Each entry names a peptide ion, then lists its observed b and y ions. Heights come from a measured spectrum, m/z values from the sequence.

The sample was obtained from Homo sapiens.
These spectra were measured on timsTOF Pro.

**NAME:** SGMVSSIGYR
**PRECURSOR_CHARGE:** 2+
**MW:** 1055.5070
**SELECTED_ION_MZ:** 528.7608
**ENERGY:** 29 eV
395.20 / 100 = y3
508.29 / 80 = y4
595.32 / 59 = y5
682.35 / 59 = y6
781.42 / 66 = y7
912.46 / 22 = y8

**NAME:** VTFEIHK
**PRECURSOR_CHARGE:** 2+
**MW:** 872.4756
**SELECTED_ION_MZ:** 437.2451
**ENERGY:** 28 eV
284.17 / 41 = y2
397.26 / 32 = y3
526.30 / 35 = y4
673.37 / 71 = y5
774.41 / 100 = y6

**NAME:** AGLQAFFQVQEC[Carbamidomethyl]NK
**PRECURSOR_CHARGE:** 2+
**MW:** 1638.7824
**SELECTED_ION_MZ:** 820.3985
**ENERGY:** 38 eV
370.21 / 84 = b4
421.19 / 43 = y3
441.25 / 94 = b5
550.23 / 68 = y4
588.31 / 50 = b6
678.29 / 54 = y5
735.38 / 50 = b7
777.36 / 92 = y6
863.44 / 100 = b8
905.41 / 85 = y7
962.51 / 32 = b9
1052.48 / 52 = y8
1199.55 / 34 = y9
1219.61 / 65 = b11
1270.59 / 36 = y10
1398.65 / 37 = y11

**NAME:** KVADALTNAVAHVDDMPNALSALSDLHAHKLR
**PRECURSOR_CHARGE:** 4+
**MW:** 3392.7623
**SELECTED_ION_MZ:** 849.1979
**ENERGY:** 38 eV
414.23 / 25 = b4
495.29 / 62 = y8 2+
538.80 / 58 = y9 2+
553.36 / 32 = y4
624.39 / 40 = y5
645.86 / 36 = b13 2+
674.38 / 100 = y12 2+
699.40 / 51 = b7
760.89 / 82 = b15 2+
761.45 / 34 = y6
813.45 / 38 = b8
823.46 / 5 = y15 2+
871.99 / 45 = y16 2+
884.48 / 20 = b9
931.96 / 65 = b18 2+
937.51 / 45 = y17 2+
983.55 / 20 = b10
989.56 / 31 = y8
1024.02 / 43 = b20 2+
1054.59 / 45 = b11
1076.60 / 5 = y9
1102.07 / 40 = y20 2+
1189.68 / 37 = y10
1531.87 / 10 = y14

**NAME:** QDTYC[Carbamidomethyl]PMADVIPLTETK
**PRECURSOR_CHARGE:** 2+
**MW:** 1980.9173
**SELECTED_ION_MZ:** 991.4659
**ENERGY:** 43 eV
478.25 / 60 = y4
508.20 / 82 = b4
668.23 / 99 = b5
688.39 / 100 = y6
801.47 / 66 = y7
896.33 / 75 = b7
900.54 / 67 = y8
1015.57 / 36 = y9
1082.39 / 66 = b9
1086.60 / 69 = y10
1181.46 / 63 = b10
1294.54 / 36 = b11
1314.70 / 52 = y12

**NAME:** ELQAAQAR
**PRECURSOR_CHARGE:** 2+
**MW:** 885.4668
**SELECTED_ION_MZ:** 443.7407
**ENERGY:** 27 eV
246.16 / 53 = y2
374.21 / 99 = y3
445.25 / 72 = y4
516.29 / 100 = y5
644.35 / 70 = y6
757.43 / 84 = y7

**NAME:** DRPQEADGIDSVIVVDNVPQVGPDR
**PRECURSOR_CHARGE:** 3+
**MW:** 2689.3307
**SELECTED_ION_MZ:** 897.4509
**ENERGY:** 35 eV
290.15 / 40 = y2
384.70 / 44 = y7 2+
387.20 / 26 = y3
444.22 / 64 = y4
497.25 / 26 = b4
543.29 / 20 = y5
592.76 / 38 = b11 2+
598.31 / 15 = y11 2+
626.29 / 7 = b5
642.30 / 57 = b12 2+
647.84 / 41 = y12 2+
671.35 / 25 = y6
697.33 / 23 = b6
698.84 / 58 = b13 2+
704.38 / 28 = y13 2+
748.37 / 63 = b14 2+
768.40 / 100 = y7
797.43 / 24 = y15 2+
797.91 / 36 = b15 2+
812.35 / 20 = b7
855.42 / 16 = b16 2+
867.47 / 17 = y8
869.37 / 25 = b8
912.44 / 23 = b17 2+
961.98 / 31 = b18 2+
981.51 / 15 = y9
982.46 / 19 = b9
1096.54 / 23 = y10
1097.49 / 17 = b10
1097.55 / 18 = y21 2+
1124.07 / 52 = b21 2+
1152.58 / 52 = b22 2+
1161.58 / 22 = y22 2+
1184.52 / 34 = b11
1195.61 / 8 = y11
1258.62 / 24 = b24 2+
1283.59 / 18 = b12
1294.68 / 20 = y12
1495.74 / 12 = b14

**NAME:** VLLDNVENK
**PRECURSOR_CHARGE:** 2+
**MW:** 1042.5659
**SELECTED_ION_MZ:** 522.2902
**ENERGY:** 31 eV
261.16 / 39 = y2
390.20 / 33 = y3
489.27 / 26 = y4
555.31 / 49 = b5
603.31 / 36 = y5
718.34 / 100 = y6
831.42 / 66 = y7
944.50 / 36 = y8

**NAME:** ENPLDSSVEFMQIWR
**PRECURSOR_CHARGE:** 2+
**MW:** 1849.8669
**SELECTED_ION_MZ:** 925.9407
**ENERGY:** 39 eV
361.20 / 100 = y2
454.23 / 56 = b4
474.28 / 48 = y3
569.26 / 44 = b5
602.34 / 44 = y4
656.29 / 40 = b6
733.38 / 36 = y5
842.39 / 35 = b8
880.45 / 36 = y6
1009.49 / 42 = y7
1108.56 / 30 = y8
1118.50 / 43 = b10
1195.59 / 23 = y9
1282.62 / 64 = y10
1397.65 / 27 = y11

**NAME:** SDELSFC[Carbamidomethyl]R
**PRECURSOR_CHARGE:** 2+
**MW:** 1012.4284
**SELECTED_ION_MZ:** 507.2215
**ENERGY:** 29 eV
335.15 / 60 = y2
482.22 / 70 = y3
569.25 / 100 = y4
682.33 / 36 = y5
811.38 / 55 = y6

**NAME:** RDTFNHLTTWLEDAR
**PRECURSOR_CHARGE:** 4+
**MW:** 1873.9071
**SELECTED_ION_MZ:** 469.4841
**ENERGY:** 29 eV
246.16 / 27 = y2
260.63 / 38 = b4 2+
361.18 / 60 = y3
373.18 / 43 = b3
386.18 / 40 = b6 2+
442.72 / 26 = b7 2+
490.23 / 61 = y4
493.25 / 33 = b8 2+
520.25 / 19 = b4
603.31 / 16 = y5
634.29 / 100 = b5
771.35 / 31 = b6
884.44 / 16 = b7
1086.53 / 15 = b9